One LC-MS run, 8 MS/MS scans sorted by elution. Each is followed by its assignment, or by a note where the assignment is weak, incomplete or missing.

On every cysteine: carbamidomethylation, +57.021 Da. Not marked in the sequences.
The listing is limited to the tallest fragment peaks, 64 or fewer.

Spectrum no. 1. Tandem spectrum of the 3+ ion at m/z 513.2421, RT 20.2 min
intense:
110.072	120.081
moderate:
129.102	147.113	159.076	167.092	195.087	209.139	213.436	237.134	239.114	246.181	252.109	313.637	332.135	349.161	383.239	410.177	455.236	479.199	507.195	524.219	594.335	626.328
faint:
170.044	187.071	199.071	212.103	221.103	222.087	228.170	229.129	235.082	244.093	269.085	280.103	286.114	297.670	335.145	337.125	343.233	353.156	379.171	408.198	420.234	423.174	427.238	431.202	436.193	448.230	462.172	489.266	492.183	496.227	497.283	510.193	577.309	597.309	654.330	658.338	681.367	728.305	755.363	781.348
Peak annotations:
y1 +K 147.113
y2 +V 246.181
y3 +H 383.239
y4 +N 497.283
y5 +P 594.335
y5^2+ 297.670
y6 +S 681.367
b2 +TH 239.114
b3 +N 353.156
b4 +G 410.177
b5 +N 524.219
b7 +FG 728.305
y1-H2O 129.102
y2-H2O 228.170
y5-NH3 577.309
b2-H2O 221.103
b3-H2O 335.145
b5-NH3 507.195
a5 496.227
int. GE-CO 159.076
int. GE 187.071
int. HV-CO 209.139
int. PN 212.103
int. HV 237.134
int. HN 252.109
int. NGN 286.114
int. PNH 349.161
int. HNGN 423.174
int. SPNH 436.193
int. PNHV 448.230
Imm-H 110.072
Imm-F 120.081
What it could be:
  THNGNFGESPNHVK	99%
Calculated mass: 1536.7070 Da; Neutral mass: 1536.704 Da; Specificity: one end was not made by the enzyme; Residues the ladder does not order: T1-H2, F6-G7

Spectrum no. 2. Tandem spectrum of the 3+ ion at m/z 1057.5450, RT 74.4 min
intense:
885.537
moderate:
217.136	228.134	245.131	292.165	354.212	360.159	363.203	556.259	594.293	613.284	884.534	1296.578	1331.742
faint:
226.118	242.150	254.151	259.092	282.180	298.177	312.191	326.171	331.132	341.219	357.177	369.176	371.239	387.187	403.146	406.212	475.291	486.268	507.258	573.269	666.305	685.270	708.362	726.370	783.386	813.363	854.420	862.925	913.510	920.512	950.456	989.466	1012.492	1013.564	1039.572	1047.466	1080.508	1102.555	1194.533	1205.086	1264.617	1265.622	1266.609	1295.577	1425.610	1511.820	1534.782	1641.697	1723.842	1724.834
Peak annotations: none
What it could be: unassigned
Neutral mass: 3169.613 Da

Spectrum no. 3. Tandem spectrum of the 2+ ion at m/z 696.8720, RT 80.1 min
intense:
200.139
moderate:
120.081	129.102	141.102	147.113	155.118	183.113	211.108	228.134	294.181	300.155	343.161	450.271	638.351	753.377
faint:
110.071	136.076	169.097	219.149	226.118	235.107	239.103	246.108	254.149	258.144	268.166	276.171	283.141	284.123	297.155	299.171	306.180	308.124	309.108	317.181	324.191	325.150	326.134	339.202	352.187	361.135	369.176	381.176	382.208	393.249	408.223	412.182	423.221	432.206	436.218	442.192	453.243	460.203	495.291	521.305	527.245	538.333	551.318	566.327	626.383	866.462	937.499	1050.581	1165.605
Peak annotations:
y1 +K 147.113
y2 +F 294.181
y3 +V 393.249
y4 +G 450.271
y5 +T 551.318
y6 +S 638.351
y7 +D 753.377
y8 +I 866.462
y9 +A 937.499
y10 +I 1050.581
y11 +D 1165.605
b2 +NI 228.134
b3 +D 343.161
y1-H2O 129.102
y2-H2O 276.171
b2-NH3 211.108
b3-H2O 325.150
b3-NH3 326.134
a2 200.139
int. STG 246.108
int. TGV 258.144
int. DIA 300.155
int. DSTG 361.135
Imm-F 120.081
What it could be:
  NIDIAIDSTGVFK	99%
Calculated mass: 1391.7296 Da; Neutral mass: 1391.729 Da; Specificity: one end was not made by the enzyme; Residues the ladder does not order: N1-I2

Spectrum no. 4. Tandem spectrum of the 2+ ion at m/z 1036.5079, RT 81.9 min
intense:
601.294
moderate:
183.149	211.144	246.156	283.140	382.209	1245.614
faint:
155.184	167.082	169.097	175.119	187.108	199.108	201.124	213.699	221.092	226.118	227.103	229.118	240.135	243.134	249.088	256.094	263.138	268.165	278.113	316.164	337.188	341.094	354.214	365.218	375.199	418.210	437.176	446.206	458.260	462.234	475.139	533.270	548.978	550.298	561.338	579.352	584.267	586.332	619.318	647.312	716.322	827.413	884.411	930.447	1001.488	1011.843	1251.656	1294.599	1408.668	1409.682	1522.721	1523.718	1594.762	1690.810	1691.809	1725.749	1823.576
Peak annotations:
y1 +R 175.119
y2 +A 246.156
y3 +E 375.199
y5 +PE 601.294
y6 +D 716.322
y8 +TI 930.447
y9 +A 1001.488
y11 +PF 1245.614
y12 +Y 1408.668
y13 +N 1522.721
y15 +PA 1690.810
b2 +PL 211.144
b3 +G 268.165
b4 +N 382.209
b6 +PA 550.298
b8 +NY 827.413
y5-NH3 584.267
b5-NH3 462.234
b6-NH3 533.270
b7-NH3 647.312
a2 183.149
a4 354.214
int. PA 169.097
int. PE-CO 199.108
int. ID-CO 201.124
int. PE 227.103
int. ID 229.118
int. NY 278.113
int. NPA 283.140
int. PFA 316.164
int. PANY 446.206
y12 isotope 1409.682
y13 isotope 1523.718
What it could be:
  PLGNPANYPFATIDPEEAR	99%
Calculated mass: 2071.0011 Da; Neutral mass: 2071.001 Da; Specificity: one end was not made by the enzyme; Residues the ladder does not order: P1-L2, P5-A6, P9-F10, T12-I13, P15-E16

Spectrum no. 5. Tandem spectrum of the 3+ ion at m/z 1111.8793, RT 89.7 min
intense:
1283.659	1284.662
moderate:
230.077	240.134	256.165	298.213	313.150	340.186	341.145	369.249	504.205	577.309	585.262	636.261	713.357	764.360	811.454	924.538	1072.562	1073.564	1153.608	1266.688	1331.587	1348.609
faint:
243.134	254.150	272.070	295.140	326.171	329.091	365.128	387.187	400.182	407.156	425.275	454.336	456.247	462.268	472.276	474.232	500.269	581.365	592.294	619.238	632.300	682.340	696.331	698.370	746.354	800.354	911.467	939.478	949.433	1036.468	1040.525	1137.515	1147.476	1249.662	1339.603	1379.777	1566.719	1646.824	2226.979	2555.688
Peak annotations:
y5 636.261
y6 +K 764.360
y8 +GQ 949.433
y9 +S 1036.468
y10 +T 1137.515
y12 +PN 1348.609
b4 472.276
b6 +PE 698.370
b7 +L 811.454
b8 +I 924.538
b10 +ND 1153.608
b10^2+ 577.309
b11 +I 1266.688
b12 +L 1379.777
y3-H2O 407.156
y5-NH3 619.238
y12-NH3 1331.587
b3-H2O 326.171
b11-NH3 1249.662
b16-NH3^2+ 911.467
int. PNT-H2O 295.140
int. PNT 313.150
int. PEL 340.186
int. PNE 341.145
int. CGF 365.128
int. PNTS 400.182
int. TEKP 456.247
int. PNEY 504.205
int. PNTSGQ 585.262
int. PELIND 682.340
What it could be:
  ITEKPELINDILLECGFPNTSGQKPNEYN	90%
Calculated mass: 3332.6235 Da; Neutral mass: 3332.616 Da; Specificity: one end was not made by the enzyme; Residues the ladder does not order: I1-K4, P5-E6, N9-D10, L13-F17, P18-N19, G22-Q23, P25-N29

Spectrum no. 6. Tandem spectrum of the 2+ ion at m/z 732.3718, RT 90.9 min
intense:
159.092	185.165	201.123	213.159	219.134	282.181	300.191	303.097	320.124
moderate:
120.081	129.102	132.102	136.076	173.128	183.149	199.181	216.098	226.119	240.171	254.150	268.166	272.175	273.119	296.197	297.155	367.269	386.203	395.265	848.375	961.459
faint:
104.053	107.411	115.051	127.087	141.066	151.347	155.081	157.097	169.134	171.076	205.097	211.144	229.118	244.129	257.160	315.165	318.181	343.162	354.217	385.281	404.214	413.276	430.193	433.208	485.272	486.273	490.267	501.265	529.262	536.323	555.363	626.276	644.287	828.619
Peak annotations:
y1 +L 132.102
y2 +S 219.134
y5 +GGA 404.214
b2 +DK 244.129
b3 +A 315.165
b4 +D 430.193
b5 +V 529.262
b6 +D 644.287
b8 +GF 848.375
b9 +L 961.459
y2-H2O 201.123
y5-H2O 386.203
y6-H2O 485.272
b2-H2O 226.119
b3-H2O 297.155
b6-H2O 626.276
a5 501.265
int. GAS 216.098
int. GGAS 273.119
int. GFL 318.181
int. DGF 320.124
int. DGFL 433.208
Imm-F 120.081
What it could be:
  DKADVDGFLVGGASL	99%
Calculated mass: 1462.7304 Da; Neutral mass: 1462.729 Da; Specificity: one end was not made by the enzyme; Residues the ladder does not order: D1-K2, G7-F8, G11-A13

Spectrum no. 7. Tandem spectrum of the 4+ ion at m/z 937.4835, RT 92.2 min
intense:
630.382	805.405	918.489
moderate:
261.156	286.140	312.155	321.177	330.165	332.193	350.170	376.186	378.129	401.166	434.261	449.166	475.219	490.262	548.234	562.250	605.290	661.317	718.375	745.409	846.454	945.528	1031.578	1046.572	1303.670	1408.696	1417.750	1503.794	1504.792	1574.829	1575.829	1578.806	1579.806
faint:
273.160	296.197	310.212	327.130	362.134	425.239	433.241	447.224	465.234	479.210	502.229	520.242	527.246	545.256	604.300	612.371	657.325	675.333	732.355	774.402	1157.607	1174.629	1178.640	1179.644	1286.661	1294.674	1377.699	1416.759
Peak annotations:
y6 630.382
y7 +D 745.409
b3 +AFL 332.193
b4 +T 433.241
b5 +G 490.262
y6-H2O 612.371
What it could be:
  AFLTGSGAINDSNDLSEVRISEIQLLGAEDAAEVLK selected as M+1	60%
Neutral mass: 3745.905 Da (M+1 peak)

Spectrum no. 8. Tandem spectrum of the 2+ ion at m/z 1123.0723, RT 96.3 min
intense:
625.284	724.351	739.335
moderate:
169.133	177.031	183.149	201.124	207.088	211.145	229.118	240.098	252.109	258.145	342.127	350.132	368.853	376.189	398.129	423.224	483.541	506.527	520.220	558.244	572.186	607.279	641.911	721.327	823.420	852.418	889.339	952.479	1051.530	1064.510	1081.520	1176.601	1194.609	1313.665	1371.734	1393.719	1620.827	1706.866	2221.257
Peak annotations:
y3 +FEK 423.224
y6 +VSD 724.351
y7 +V 823.420
y9 +VE 1051.530
y12 +TQI 1393.719
y14 +NI 1620.827
b6 625.284
b7 +N 739.335
b8 +I 852.418
b10 +TQ 1081.520
b11 +I 1194.609
y2-H2O 258.145
b6-H2O 607.279
b7-H2O 721.327
b10-NH3 1064.510
b11-H2O 1176.601
int. LS 201.124
int. VE 229.118
int. HN 252.109
int. SDF 350.132
What it could be:
  ELSASHNITQIVEVVSDFEK	90%
Calculated mass: 2244.1274 Da; Neutral mass: 2244.130 Da; Specificity: one end was not made by the enzyme; Residues the ladder does not order: E1-H6, T9-Q10, V12-E13, V15-D17, F18-K20

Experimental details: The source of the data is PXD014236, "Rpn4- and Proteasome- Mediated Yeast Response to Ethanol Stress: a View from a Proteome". Origin (species): Saccharomyces cerevisiae. The protease used was trypsin. The instrument in this experiment was Q Exactive HF.